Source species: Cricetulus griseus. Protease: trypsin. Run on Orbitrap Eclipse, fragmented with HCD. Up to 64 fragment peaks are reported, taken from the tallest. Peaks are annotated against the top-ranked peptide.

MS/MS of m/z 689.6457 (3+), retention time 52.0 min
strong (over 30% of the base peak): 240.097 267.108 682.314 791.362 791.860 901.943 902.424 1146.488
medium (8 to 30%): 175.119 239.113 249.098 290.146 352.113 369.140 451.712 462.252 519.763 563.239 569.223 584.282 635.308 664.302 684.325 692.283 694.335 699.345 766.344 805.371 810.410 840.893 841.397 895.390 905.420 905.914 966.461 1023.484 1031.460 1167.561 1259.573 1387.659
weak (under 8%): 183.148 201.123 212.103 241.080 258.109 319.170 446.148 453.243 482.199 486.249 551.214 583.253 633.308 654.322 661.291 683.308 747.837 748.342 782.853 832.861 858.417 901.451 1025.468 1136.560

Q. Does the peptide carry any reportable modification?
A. No modification to report.

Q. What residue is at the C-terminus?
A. Arginine, i.e. R.

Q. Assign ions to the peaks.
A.
  175.119 y1 +R
  319.170 y3 +GS
  635.308 y6 +STQ
  766.344 y7 +M
  895.390 y8 +E
  1023.484 y9 +K
  1136.560 y10 +L
  633.308 y11++ +E
  747.837 y13++ +DN
  791.362 y14++ +S
  840.893 y15++ +V
  905.420 y16++ +E
  258.109 b2 +EQ
  748.342 y7-H2O
  782.853 y14-NH3++
  240.097 b2-H2O
  241.080 b2-NH3
  369.140 b3-H2O
  446.148 internal-SDNE
  791.860 y14++ isotope
  841.397 y15++ isotope
  905.914 y16++ isotope

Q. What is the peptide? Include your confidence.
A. EQEVSDNELKEMSTQGSR, probability 0.99

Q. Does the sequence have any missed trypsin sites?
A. The peptide has 1, after K10.